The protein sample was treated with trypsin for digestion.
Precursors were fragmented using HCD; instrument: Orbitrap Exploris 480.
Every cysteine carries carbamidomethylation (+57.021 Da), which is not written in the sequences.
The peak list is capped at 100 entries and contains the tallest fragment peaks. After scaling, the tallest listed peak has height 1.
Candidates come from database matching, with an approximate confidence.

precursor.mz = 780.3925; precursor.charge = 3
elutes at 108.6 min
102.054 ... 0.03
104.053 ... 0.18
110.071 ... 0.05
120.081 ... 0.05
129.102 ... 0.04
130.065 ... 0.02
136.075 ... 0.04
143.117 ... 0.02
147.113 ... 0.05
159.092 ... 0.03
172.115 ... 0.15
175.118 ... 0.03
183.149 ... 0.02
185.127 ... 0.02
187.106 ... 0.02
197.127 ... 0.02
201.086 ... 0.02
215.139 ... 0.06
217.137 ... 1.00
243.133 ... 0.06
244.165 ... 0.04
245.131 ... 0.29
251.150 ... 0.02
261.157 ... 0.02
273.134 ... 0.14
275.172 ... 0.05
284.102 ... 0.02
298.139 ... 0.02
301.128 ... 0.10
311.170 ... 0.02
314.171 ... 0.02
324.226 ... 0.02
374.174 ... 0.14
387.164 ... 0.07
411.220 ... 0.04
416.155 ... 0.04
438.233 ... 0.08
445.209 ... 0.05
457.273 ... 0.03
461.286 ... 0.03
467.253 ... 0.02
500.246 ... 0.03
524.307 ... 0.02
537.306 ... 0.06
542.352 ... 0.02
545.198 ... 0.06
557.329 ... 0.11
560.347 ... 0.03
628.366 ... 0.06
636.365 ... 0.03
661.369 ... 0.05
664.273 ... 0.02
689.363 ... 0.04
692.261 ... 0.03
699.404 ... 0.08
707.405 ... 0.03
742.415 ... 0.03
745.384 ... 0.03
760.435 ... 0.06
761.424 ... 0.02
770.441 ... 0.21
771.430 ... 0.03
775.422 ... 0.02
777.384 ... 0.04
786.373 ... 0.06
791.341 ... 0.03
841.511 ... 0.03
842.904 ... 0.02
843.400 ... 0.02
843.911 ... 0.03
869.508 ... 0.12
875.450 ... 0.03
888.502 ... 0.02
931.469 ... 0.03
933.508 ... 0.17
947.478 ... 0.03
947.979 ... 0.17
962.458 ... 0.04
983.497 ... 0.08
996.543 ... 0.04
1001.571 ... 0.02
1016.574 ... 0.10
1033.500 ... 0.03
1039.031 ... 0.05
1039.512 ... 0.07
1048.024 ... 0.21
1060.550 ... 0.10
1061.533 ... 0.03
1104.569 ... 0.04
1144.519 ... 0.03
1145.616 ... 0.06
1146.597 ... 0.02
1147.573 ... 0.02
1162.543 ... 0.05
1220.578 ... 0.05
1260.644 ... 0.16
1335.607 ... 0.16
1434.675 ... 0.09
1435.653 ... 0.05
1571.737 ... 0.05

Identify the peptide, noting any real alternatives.
MIEAPILHVN[Deamidated]GDDPEAVVYGAK [almost certain, 99%]

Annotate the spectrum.
102.054  imm E
104.053  imm M
110.071  imm H
129.102  y1-H2O
136.075  imm Y
147.113  y1
201.086  EA internal
215.139  IE-CO internal
217.137  a2
243.133  IE internal
245.131  b2
251.150  LH internal
275.172  y3
298.139  EAP internal
314.171  IEA internal
324.226  PIL internal
374.174  b3
438.233  y4
445.209  b4
461.286  PILH internal
467.253  y9++
537.306  y5
636.365  y6
707.405  y7
786.373  y15++
842.904  y16++
843.400  b16-H2O++
933.508  y9
947.979  y18++
983.497  y19++
1039.031  y20-H2O++
1039.512  y20-NH3++
1048.024  y20++
1061.533  b20++
1104.569  y21++
1220.578  y12
1335.607  y13
1434.675  y14
1571.737  y15

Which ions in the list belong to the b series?
b2, b3, b4 and b20.